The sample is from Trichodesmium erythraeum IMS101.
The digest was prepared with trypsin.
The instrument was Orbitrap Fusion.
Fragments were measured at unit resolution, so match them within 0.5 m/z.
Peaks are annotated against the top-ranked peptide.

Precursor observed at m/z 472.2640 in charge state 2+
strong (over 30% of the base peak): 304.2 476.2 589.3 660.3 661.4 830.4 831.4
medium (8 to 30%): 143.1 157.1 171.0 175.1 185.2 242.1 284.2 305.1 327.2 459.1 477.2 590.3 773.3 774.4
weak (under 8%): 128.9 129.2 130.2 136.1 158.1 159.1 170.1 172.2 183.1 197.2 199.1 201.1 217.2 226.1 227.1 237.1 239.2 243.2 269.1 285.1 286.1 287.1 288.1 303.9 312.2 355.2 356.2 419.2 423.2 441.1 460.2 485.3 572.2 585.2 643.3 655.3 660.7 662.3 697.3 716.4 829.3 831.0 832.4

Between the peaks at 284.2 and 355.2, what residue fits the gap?
gap=71.0; residue=alanine (A); residue mass=71.0

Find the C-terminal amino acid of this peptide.
Arginine (R).

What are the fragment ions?
143.1 (a2), 157.1 (y1-H2O), 171.0 (b2), 175.1 (y1), 284.2 (b3), 287.1 (y2-NH3), 304.2 (y2), 327.2 (a4), 355.2 (b4), 419.2 (y3), 459.1 (y4-NH3), 460.2 (y4-NH3 isotope), 476.2 (y4), 477.2 (y4 isotope), 572.2 (y5-NH3), 589.3 (y5), 590.3 (y5 isotope), 643.3 (y6-NH3), 660.3 (y6), 773.3 (y7), 830.4 (y8)

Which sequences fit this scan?
IGIAIGDER
Confidence: confident, 99%

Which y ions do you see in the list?
y1, y2, y3, y4, y5, y6, y7 and y8.

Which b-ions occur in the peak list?
b2, b3 and b4.

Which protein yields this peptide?
Aminotransferase (Tery_3688, Q10YC5), residues 264 to 272.